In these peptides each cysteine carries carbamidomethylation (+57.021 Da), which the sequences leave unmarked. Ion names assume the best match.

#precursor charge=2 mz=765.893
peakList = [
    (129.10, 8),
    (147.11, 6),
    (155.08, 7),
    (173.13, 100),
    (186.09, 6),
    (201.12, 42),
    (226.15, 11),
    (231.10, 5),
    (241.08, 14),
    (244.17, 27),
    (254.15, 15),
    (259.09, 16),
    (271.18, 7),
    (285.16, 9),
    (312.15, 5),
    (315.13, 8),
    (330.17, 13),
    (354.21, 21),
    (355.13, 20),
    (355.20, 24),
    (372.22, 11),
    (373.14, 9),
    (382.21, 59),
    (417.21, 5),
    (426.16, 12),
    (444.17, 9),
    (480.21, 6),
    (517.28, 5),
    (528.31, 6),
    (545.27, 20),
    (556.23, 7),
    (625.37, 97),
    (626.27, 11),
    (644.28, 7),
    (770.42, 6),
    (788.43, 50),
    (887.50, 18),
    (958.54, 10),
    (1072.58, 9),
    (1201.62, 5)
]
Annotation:
y1 +K	147.11
y2 +P	244.17
y3 +Q	372.22
y5 +GV	528.31
y6 +P	625.37
y7 +Y	788.43
y8 +V	887.50
y9 +A	958.54
y10 +N	1072.58
y11 +E	1201.62
b2 +SI	201.12
b3 +E	330.17
y1-H2O	129.10
y2-H2O	226.15
y3-H2O	354.21
y3-NH3	355.20
b3-H2O	312.15
b5-NH3	556.23
a2	173.13
internal PG	155.08
internal NA	186.09
internal EE-CO	231.10
internal EE-H2O	241.08
internal PGV	254.15
internal EE	259.09
internal NAV	285.16
internal ENA	315.13
internal EEN-H2O	355.13
internal EEN	373.14
internal PGVQ	382.21
internal VYPG	417.21
internal EENA	444.17
Plausible peptides:
* SIEENAVYPGVQPK - very strong
Modified residues: none | Molecular formula: C68H107N17O23 | Theoretical neutral mass: 1529.7726 Da | Matched intensity: 90% | Observed mass: 1529.771 Da | Residues the ladder does not order: S1-I2, G10-V11

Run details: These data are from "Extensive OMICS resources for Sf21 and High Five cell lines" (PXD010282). The study covers Spodoptera frugiperda and Trichoplusia ni. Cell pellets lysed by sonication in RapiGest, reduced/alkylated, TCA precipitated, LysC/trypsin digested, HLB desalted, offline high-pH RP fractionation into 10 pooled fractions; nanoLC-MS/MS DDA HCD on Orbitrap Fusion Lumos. Recorded for this sample: strain: Sf21; material: cells; extract: tryptic peptides, high pH reversed-phase prefractionated; method: MaxQuant Andromeda peak list, HCD FTMS. Digestion protease: trypsin. Peaks come from MaxQuant's processed lists, in which most multiply charged fragments are given as 1+.